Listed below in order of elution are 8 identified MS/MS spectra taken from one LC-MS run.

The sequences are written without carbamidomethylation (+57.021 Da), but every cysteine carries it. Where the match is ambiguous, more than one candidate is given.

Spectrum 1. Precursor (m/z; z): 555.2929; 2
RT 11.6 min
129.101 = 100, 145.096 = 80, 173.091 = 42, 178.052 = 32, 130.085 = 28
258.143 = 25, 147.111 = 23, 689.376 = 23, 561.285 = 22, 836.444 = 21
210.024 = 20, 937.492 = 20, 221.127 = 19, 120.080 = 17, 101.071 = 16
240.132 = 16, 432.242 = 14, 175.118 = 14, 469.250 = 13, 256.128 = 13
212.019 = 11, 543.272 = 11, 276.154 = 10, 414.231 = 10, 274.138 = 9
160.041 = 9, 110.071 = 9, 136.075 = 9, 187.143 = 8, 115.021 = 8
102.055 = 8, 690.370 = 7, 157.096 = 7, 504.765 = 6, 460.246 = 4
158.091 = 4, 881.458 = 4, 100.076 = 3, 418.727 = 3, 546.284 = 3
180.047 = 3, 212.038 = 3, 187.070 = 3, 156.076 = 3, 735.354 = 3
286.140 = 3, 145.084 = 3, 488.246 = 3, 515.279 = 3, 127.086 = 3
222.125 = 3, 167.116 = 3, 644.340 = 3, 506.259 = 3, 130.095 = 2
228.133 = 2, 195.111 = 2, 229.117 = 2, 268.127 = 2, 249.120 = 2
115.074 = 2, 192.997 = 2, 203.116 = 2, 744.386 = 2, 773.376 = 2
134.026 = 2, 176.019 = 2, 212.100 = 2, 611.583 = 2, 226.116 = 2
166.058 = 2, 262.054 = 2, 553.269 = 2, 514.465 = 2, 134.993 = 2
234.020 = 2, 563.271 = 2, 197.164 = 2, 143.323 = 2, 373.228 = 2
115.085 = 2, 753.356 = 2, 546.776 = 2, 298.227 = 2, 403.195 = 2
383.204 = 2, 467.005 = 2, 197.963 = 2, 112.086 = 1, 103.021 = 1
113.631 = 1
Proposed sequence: TATFKEGVEK - 0.99
Theoretical neutral mass: 1108.5764 Da; Explained intensity: 68%; Protein: Transcriptional accessory protein (SCO6743, Q9X7P9); Measured neutral mass: 1108.571 Da
Assigned peaks: 147.111 is y1 +K, 276.154 is y2 +E, 432.242 is y4 +GV, 561.285 is y5 +E, 689.376 is y6 +K, 836.444 is y7 +F, 418.727 is y7^2, 937.492 is y8 +T, 469.250 is y8^2, 504.765 is y9^2 +A, 173.091 is b2 +TA, 274.138 is b3 +T, 735.354 is b7, 129.101 is y1-H2O, 130.085 is y1-NH3, 258.143 is y2-H2O, 414.231 is y4-H2O, 543.272 is y5-H2O, 460.246 is y8-H2O^2, 256.128 is b3-H2O, 403.195 is b4-H2O, 145.096 is a2, 546.284 is parent-H2O^2, 546.776 is parent-NH3^2, 157.096 is internal GV, 187.070 is internal EG, 221.127 is internal TF-CO, 229.117 is internal VE, 249.120 is internal TF, 268.127 is internal EGV-H2O, 286.140 is internal EGV, 506.259 is internal TFKE, 102.055 is imm(E), 120.080 is imm(F)

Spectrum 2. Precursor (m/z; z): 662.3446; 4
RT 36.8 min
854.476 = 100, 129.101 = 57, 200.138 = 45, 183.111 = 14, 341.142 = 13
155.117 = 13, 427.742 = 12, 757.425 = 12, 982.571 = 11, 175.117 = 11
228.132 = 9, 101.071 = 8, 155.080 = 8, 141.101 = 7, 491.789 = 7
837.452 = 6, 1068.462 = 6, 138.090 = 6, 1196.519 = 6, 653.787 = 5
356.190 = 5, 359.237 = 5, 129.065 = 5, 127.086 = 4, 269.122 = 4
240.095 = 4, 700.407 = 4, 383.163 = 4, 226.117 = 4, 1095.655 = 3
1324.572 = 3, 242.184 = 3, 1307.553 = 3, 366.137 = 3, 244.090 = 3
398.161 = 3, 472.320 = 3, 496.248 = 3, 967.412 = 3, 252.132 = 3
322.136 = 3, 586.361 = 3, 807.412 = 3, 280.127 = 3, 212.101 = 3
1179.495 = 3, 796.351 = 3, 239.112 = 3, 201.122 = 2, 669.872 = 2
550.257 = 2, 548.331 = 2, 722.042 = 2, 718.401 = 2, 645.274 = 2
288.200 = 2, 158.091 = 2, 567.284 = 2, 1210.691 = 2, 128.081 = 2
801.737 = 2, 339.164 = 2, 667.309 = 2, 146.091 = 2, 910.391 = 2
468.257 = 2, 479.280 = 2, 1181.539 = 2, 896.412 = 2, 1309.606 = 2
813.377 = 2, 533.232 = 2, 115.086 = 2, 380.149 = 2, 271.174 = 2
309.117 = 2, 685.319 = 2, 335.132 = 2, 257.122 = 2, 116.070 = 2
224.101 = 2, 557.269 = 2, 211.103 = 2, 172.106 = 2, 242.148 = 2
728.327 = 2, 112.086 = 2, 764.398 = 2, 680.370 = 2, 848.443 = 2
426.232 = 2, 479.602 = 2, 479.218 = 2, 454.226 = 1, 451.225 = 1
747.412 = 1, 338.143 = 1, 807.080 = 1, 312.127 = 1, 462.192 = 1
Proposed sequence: NLQQGDRVENGPGADIKPGNNLALR - 0.99
Theoretical neutral mass: 2645.3634 Da; Explained intensity: 61%; Protein: Large ribosomal subunit protein uL2 (rplB, Q9L0D7); Measured neutral mass: 2645.349 Da
Assigned peaks: 175.117 is y1 +R, 288.200 is y2 +L, 359.237 is y3 +A, 472.320 is y4 +L, 586.361 is y5 +N, 700.407 is y6 +N, 757.425 is y7 +G, 854.476 is y8 +P, 427.742 is y8^2, 982.571 is y9 +K, 491.789 is y9^2, 1095.655 is y10 +I, 548.331 is y10^2, 1210.691 is y11 +D, 669.872 is y13^2 +GA, 718.401 is y14^2 +P, 764.398 is y22^3, 807.080 is y23^3 +Q, 228.132 is b2 +NL, 356.190 is b3 +Q, 158.091 is y1-NH3, 271.174 is y2-NH3, 837.452 is y8-NH3, 211.103 is b2-NH3, 339.164 is b3-NH3, 200.138 is a2, 127.086 is internal GP-CO, 129.065 is internal GA, 155.080 is internal GP, 212.101 is internal GPG, 226.117 is internal PGA, 242.148 is internal LQ, 242.184 is internal IK, 244.090 is internal EN, 257.122 is internal QQ, 269.122 is internal NGP, 341.142 is internal PGAD, 383.163 is internal PGNN, 398.161 is internal ENGP, 454.226 is internal PGADI, 496.248 is internal PGNNL, 567.284 is internal PGNNLA, 101.071 is imm(Q), 112.086 is imm(R-NH3), 807.412 is y23^3 iso1

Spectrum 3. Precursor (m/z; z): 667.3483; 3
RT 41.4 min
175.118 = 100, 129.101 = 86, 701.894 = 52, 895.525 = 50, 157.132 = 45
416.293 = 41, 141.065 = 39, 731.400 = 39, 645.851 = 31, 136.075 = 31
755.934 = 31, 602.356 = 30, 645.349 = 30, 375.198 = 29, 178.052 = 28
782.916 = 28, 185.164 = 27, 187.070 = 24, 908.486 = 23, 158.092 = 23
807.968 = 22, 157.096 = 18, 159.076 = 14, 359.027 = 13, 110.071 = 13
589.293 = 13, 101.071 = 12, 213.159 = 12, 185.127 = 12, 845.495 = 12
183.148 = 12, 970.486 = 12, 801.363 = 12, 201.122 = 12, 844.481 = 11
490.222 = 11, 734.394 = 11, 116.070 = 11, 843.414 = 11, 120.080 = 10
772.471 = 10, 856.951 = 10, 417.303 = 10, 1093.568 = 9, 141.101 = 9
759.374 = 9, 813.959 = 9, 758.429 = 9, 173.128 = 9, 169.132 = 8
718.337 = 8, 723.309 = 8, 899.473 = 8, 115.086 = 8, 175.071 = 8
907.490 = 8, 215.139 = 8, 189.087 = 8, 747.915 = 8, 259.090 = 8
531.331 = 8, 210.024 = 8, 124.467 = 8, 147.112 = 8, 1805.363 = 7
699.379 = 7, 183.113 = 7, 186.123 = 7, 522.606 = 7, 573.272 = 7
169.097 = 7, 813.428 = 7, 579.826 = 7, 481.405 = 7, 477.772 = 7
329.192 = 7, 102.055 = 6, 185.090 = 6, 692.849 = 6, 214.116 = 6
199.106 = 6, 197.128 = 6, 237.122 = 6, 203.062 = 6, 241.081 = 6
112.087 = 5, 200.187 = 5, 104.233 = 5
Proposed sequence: ADTSDIRTPAQIEADIKR - 0.99
Theoretical neutral mass: 1999.0334 Da; Explained intensity: 27%; Protein: Membrane protein (SCO2900, Q9KZQ3); Measured neutral mass: 1999.023 Da
Assigned peaks: 175.118 is y1 +R, 416.293 is y3 +IK, 531.331 is y4 +D, 602.356 is y5 +A, 731.400 is y6 +E, 844.481 is y7 +I, 699.379 is y12^2, 755.934 is y13^2 +I, 856.951 is y15^2 +SD, 907.490 is y16^2 +T, 187.070 is b2 +AD, 158.092 is y1-NH3, 477.772 is y8-H2O^2, 159.076 is a2, 101.071 is imm(Q), 102.055 is imm(E), 112.087 is imm(R-NH3)
Probable second peptide in the scan: AIEEIGKYHPTYNPSVM[Oxidation]EVDAER, 4+, precursor 666.82. Ions: 185.127 is b2, 375.198 is y3, 490.222 is y4, 589.293 is y5, 718.337 is y6

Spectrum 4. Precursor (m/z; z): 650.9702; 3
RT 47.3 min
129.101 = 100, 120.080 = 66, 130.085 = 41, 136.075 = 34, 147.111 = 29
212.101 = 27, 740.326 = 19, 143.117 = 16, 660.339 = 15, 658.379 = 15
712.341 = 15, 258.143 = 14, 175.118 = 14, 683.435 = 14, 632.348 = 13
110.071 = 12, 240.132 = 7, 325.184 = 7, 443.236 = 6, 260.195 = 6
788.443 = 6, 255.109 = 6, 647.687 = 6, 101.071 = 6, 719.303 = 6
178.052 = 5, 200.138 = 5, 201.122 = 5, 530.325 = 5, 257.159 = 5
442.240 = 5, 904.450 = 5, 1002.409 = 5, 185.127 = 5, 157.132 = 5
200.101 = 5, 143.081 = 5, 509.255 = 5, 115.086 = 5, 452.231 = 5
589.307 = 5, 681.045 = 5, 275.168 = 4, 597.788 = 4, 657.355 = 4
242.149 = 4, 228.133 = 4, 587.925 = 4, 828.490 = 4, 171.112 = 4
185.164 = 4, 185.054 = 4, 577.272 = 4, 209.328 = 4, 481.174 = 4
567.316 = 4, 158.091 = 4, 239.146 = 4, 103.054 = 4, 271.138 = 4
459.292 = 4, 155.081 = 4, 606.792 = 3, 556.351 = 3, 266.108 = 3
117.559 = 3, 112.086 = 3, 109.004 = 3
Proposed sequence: DRFGTYFDGSM[Oxidation]GAAALQK - 0.90
Theoretical neutral mass: 1949.8942 Da; Explained intensity: 54%; Protein: DNA-directed RNA polymerase subunit beta' (rpoC, Q8CJT1); Measured neutral mass: 1949.889 Da
Assigned peaks: 147.111 is y1 +K, 275.168 is y2 +Q, 459.292 is y4 +AL, 530.325 is y5 +A, 658.379 is y7 +GA, 577.272 is b5, 740.326 is b6 +Y, 1002.409 is b8 +FD, 129.101 is y1-H2O, 130.085 is y1-NH3, 258.143 is y2-NH3, 257.159 is y5-NH3^2, 255.109 is b2-NH3, 200.101 is internal GAA, 271.138 is internal GAAA, 101.071 is imm(Q), 112.086 is imm(R-NH3), 120.080 is imm(F), 136.075 is imm(Y)

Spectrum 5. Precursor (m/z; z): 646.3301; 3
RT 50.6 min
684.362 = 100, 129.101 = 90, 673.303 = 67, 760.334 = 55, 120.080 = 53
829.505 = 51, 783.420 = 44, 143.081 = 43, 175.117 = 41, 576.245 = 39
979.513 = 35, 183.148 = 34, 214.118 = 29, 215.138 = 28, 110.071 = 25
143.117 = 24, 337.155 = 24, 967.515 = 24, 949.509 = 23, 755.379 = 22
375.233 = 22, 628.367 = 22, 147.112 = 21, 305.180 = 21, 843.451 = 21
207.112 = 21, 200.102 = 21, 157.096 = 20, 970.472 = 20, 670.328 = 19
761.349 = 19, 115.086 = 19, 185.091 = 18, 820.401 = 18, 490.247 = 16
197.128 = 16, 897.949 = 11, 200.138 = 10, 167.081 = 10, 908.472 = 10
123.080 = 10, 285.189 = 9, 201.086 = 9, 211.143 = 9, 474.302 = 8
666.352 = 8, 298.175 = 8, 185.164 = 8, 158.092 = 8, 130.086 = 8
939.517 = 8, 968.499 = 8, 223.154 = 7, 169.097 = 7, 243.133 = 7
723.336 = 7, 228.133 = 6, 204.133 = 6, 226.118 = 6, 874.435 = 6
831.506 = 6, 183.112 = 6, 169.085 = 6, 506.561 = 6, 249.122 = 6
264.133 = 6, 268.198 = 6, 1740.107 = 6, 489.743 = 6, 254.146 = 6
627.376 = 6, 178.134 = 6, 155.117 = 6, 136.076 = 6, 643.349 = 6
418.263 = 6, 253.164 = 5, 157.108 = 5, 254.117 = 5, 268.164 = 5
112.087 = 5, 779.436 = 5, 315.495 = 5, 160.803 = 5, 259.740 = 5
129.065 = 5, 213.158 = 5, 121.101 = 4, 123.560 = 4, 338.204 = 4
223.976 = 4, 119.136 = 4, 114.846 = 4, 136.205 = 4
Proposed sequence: IRLEGDVPSPISPPSGCR - 0.90
Theoretical neutral mass: 1935.9836 Da; Explained intensity: 26%; Protein: Peptide transport system ATP-binding subunit (bldKE, Q8CJS2); Measured neutral mass: 1935.968 Da
Assigned peaks: 175.117 is y1 +R, 673.303 is y6, 337.155 is y6^2, 760.334 is y7 +S, 970.472 is y9 +PI, 684.362 is b6, 967.515 is b9 +VPS, 157.108 is y1-H2O, 158.092 is y1-NH3, 253.164 is b2-NH3, 666.352 is b6-H2O, 949.509 is b9-H2O, 939.517 is a9, 298.175 is internal SPI, 112.087 is imm(R-NH3)

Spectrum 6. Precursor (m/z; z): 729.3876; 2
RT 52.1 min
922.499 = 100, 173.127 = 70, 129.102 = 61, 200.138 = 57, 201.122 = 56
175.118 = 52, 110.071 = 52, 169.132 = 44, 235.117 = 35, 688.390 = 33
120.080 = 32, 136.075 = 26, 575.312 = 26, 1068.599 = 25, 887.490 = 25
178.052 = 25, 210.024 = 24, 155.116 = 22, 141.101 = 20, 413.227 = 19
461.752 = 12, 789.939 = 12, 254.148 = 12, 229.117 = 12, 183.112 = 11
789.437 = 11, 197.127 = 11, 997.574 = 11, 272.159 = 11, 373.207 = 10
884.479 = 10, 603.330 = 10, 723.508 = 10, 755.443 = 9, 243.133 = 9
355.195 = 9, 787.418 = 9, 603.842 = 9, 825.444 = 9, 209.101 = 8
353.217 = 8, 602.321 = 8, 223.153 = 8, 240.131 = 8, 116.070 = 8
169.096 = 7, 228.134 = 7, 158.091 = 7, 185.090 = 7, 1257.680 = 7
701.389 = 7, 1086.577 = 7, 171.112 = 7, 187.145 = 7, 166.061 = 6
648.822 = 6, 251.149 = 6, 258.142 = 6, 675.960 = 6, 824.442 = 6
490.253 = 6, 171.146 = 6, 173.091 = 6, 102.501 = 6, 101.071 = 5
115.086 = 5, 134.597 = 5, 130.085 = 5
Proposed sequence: SLATYPHLSLAER - 0.99
Theoretical neutral mass: 1456.7674 Da; Explained intensity: 48%; Protein: Phytoene dehydrogenase (SCO6762, Q9X7V7); Measured neutral mass: 1456.761 Da
Assigned peaks: 175.118 is y1 +R, 575.312 is y5, 688.390 is y6 +L, 825.444 is y7 +H, 413.227 is y7^2, 922.499 is y8 +P, 461.752 is y8^2, 1257.680 is y11 +ATY, 201.122 is b2 +SL, 272.159 is b3 +A, 373.207 is b4 +T, 158.091 is y1-NH3, 183.112 is b2-H2O, 254.148 is b3-H2O, 355.195 is b4-H2O, 173.127 is a2, 173.091 is internal AT, 223.153 is internal HL-CO, 235.117 is internal PH, 251.149 is internal HL, 110.071 is imm(H), 136.075 is imm(Y)

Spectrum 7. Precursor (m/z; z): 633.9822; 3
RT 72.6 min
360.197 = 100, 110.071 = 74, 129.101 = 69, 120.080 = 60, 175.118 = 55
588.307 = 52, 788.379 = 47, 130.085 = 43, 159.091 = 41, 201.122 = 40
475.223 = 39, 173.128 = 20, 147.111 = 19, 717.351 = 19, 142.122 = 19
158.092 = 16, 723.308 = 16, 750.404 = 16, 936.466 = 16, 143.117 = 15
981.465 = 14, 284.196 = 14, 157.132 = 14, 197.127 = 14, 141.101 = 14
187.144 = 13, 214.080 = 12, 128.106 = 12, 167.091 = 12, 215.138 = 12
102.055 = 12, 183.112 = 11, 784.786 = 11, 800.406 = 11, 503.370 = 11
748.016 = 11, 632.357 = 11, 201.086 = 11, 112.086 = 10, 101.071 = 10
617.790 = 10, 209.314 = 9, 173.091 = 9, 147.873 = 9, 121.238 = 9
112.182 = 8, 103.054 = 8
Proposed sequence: LTWMGHSSVLAEIDGQR - 0.90
Theoretical neutral mass: 1898.9309 Da; Explained intensity: 51%; Protein: Metallo-beta-lactamase domain-containing protein (SCO6776, Q9X7X1); Measured neutral mass: 1898.925 Da
Assigned peaks: 175.118 is y1 +R, 360.197 is y3 +GQ, 475.223 is y4 +D, 588.307 is y5 +I, 717.351 is y6 +E, 788.379 is y7 +A, 215.138 is b2 +LT, 158.092 is y1-NH3, 197.127 is b2-H2O, 187.144 is a2, 173.091 is internal AE-CO, 201.086 is internal AE, 284.196 is internal VLA, 101.071 is imm(Q), 102.055 is imm(E), 110.071 is imm(H), 112.086 is imm(R-NH3), 159.091 is imm(W)

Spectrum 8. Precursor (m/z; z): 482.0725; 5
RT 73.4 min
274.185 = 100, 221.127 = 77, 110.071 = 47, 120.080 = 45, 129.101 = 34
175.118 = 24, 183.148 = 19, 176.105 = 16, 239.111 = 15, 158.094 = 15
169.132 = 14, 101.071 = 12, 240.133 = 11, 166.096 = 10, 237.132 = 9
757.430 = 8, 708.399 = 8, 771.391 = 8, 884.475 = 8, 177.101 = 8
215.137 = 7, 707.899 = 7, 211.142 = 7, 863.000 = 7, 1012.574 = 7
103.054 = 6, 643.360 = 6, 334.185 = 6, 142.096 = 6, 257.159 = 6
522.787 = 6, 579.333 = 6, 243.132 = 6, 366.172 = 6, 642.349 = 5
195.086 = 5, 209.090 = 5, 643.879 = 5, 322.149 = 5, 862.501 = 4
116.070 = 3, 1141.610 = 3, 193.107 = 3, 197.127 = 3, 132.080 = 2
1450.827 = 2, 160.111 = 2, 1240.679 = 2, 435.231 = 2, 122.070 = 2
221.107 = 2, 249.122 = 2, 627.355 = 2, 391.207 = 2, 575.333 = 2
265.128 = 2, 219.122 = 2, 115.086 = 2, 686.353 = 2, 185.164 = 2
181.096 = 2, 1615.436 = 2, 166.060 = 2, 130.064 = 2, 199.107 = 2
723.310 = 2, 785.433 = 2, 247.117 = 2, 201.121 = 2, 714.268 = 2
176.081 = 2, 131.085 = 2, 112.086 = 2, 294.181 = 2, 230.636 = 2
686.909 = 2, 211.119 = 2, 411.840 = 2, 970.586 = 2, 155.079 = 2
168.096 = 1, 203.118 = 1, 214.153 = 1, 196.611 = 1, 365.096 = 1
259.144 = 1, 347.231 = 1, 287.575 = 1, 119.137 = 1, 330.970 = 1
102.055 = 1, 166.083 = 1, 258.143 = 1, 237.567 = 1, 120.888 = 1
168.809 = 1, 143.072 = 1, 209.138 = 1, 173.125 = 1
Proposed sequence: TFPVHTPIVEKIELVTRGDVR - 0.90
Theoretical neutral mass: 2405.3431 Da; Explained intensity: 65%; Protein: Large ribosomal subunit protein bL19 (rplS, P0A477); Measured neutral mass: 2405.326 Da
Assigned peaks: 175.118 is y1 +R, 274.185 is y2 +V, 522.787 is y9^2, 579.333 is y10^2 +I, 707.899 is y12^2 +EK, 757.430 is y13^2 +V, 862.501 is y15^2 +PI, 575.333 is y15^3, 249.122 is b2 +TF, 257.159 is y2-NH3, 686.353 is y6-NH3, 221.127 is a2, 169.132 is internal PV-CO, 173.125 is internal VT-CO, 181.096 is internal TP-H2O, 183.148 is internal PI-CO, 197.127 is internal PV, 199.107 is internal TP, 201.121 is internal VT, 209.138 is internal VH-CO, 211.119 is internal HT-CO, 211.142 is internal PI, 215.137 is internal IE-CO, 237.132 is internal VH, 239.111 is internal HT, 240.133 is internal EK-H2O, 243.132 is internal IE, 258.143 is internal EK, 334.185 is internal PVH, 435.231 is internal PVHT, 102.055 is imm(E), 110.071 is imm(H), 112.086 is imm(R-NH3), 120.080 is imm(F), 708.399 is y12^2 iso1, 863.000 is y15^2 iso1

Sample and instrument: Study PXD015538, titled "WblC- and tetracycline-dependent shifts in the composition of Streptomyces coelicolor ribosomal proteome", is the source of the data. The sample was prepared from Streptomyces coelicolor A3(2). Recorded for this sample: strain: A3(2); material: 70S ribosome fraction; genotype: wblC deletion mutant; treatment: tetracycline; dose: 0.25 µg/ml; time: 2 h. The enzyme used for digestion was trypsin. The fragmentation method was HCD, and the measurements were made on Q Exactive.